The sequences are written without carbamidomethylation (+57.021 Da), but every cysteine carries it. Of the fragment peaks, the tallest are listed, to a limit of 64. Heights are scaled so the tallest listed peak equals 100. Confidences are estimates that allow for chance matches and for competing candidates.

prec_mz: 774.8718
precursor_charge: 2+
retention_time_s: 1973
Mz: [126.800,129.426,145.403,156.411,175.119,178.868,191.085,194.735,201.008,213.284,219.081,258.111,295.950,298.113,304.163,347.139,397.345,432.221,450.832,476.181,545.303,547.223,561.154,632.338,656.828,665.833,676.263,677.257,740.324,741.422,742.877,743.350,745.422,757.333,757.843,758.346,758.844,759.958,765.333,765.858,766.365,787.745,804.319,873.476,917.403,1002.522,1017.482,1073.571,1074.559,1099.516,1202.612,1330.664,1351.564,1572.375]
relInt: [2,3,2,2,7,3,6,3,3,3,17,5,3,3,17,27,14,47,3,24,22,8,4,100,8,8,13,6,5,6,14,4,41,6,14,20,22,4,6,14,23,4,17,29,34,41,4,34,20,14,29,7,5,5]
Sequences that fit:
1) M(+15.99)AQEAEQISIQER, 99%
Elemental formula: C62H105N19O25S | Error: +2.6 ppm | Protein match: Zinc finger CW-type PWWP domain protein 1 (ZCWPW1, Q9H0M4) | Location: 407-419 | Order not shown by the fragments: M1-A2
Annotated peaks:
632.338  y5
432.221  y3
745.422  y6
1002.522  y8
917.403  b8
1073.571  y9
1202.612  y10
873.476  y7
347.139  b3
476.181  b4
766.365  p-NH3²⁺
545.303  y4
219.081  b2
804.319  b7
304.163  y2
742.877  p-CH4SO²⁺
1099.516  b10-H2O
765.858  p-H2O²⁺
676.263  b6
656.828  y11-H2O²⁺
547.223  b5
665.833  y11²⁺
1330.664  y11
175.119  y1
191.085  a2
258.111  int. QE
740.324  b7-CH4SO

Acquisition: The sample was taken from Homo sapiens. Fragmentation was done with HCD.